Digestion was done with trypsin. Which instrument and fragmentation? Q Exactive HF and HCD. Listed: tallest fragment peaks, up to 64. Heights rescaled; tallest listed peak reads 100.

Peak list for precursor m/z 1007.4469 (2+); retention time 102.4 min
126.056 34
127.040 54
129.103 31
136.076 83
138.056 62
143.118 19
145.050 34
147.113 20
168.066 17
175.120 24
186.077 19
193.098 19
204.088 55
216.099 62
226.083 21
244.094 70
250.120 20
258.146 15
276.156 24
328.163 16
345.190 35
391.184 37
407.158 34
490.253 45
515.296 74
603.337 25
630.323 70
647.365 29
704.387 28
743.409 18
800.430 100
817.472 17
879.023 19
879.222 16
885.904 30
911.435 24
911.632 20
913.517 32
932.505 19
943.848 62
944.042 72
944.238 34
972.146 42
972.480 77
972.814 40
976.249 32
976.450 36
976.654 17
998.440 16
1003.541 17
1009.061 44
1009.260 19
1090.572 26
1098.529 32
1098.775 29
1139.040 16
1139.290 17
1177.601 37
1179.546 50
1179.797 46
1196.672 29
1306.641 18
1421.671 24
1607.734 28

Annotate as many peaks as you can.
ion	m/z
y1-H2O+	129.103
imm Y	136.076
y1+	147.113
a2+	216.099
b2-H2O+	226.083
b2+	244.094
y2-H2O+	258.146
y2+	276.156
y3+	391.184
b3+	407.158
y4+	490.253
y5+	603.337
y6+	704.387
y7+	817.472
y16++	885.904
y8+	932.505
parent-H2O++	998.440
y9+	1003.541
y10+	1090.572
y11+	1177.601
y12+	1306.641
y13+	1421.671
y15+	1607.734

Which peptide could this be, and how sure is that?
NEYGEDESSADLTIVDEK
Confidence: 0.99
Also possible: nothing close

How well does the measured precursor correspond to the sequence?
m/z (calc) = 1007.4422; error = +4.7 ppm.